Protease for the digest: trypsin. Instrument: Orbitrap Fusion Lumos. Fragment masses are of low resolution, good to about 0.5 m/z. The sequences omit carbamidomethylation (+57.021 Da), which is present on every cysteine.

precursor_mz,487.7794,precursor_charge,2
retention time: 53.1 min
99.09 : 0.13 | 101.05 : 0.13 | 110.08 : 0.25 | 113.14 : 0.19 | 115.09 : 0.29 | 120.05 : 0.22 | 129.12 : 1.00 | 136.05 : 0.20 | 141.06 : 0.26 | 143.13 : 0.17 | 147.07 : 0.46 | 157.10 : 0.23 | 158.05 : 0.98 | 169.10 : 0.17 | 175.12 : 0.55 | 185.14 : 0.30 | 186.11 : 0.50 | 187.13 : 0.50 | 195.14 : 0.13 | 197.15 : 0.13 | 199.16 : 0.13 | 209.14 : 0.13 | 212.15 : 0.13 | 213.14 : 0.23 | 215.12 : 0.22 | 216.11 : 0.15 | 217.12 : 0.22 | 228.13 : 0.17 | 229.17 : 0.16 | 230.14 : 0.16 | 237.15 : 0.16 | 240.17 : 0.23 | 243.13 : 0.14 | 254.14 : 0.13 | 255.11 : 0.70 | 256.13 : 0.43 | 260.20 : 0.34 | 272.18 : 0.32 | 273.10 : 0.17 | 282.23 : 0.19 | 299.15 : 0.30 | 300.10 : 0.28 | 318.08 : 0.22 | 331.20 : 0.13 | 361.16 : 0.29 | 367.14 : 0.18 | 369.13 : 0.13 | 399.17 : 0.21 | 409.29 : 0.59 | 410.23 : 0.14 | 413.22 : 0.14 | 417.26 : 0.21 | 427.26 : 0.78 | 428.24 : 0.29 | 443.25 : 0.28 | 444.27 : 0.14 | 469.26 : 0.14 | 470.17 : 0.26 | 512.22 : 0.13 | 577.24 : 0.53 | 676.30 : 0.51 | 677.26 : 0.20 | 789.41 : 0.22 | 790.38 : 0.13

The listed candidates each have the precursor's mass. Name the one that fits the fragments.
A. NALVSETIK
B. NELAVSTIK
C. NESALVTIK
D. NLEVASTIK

A - NALVSETIK. Looking at matched b and y ions, we get 8 for A, 4 for B, 4 for C and 4 for D.

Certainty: confident, 99%
Ion assignments: y1-18 (129.12), y1 (147.07), a2 (158.05), b2-17 (169.10), b2 (186.11), y2-17 (243.13), y2 (260.20), b3 (299.15), y3 (361.16), y5 (577.24), y6 (676.30), y6 iso1 (677.26), y7 (789.41), y7 iso1 (790.38)